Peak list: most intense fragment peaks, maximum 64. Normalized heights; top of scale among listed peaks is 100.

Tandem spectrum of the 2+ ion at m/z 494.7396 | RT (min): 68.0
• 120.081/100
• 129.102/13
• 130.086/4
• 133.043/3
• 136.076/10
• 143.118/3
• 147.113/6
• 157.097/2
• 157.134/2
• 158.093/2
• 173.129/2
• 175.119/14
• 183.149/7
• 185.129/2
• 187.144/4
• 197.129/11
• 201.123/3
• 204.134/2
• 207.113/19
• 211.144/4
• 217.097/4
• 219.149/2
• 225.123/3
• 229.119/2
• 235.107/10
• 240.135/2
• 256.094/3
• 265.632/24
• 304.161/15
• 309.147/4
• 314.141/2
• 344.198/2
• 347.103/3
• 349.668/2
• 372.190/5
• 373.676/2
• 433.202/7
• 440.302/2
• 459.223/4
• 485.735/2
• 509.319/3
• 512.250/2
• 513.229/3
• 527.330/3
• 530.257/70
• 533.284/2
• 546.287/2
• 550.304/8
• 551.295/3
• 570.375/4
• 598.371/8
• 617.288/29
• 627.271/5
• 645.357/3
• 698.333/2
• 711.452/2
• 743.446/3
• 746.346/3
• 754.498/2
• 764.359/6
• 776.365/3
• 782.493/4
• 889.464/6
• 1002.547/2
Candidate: (-17.03)-QLFSPEER
Est. probability: 0.99
Could also be: none
PTMs: cyclisation to pyroglutamate on the N-terminus
Formula: C44H65N11O15
Calculated mass: 987.4662 Da
Bonds covered: 6 of 7
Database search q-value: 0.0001
From protein: Serpin domain-containing protein (serpinf2a, A0A8C4DNB5)
Protein positions: 61-68
Taxon: Dicentrarchus labrax
Observed mass: 987.465 Da
Residues the ladder does not order: Q1-L2
Fragment annotation: 120.08: F immonium | 530.26: y(4) | 617.29: y(5) | 265.63: y(4)^2 | 207.11: b(2)-H2O | 304.16: y(2) | 175.12: y(1) | 197.13: a(2) | 235.11: internal FS | 433.20: y(3) | 764.36: y(6) | 372.19: b(3) | 309.15: y(5)^2 | 217.10: internal FS-H2O | 459.22: b(4) | 513.23: y(4)-NH3 | 225.12: b(2) | 746.35: y(6)-H2O | 373.68: y(6)-H2O^2 | 485.74: p-H2O^2 | 344.20: a(3) | 158.09: y(1)-NH3 | 512.25: y(4)-H2O

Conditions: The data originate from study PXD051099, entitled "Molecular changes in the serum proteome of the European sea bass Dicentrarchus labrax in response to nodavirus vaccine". Taxonomy: Dicentrarchus labrax. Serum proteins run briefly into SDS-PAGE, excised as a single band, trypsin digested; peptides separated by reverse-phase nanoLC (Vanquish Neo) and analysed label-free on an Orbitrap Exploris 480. Experimental condition: material: blood serum. The protease used was trypsin. Spectra were acquired on Orbitrap Exploris 480.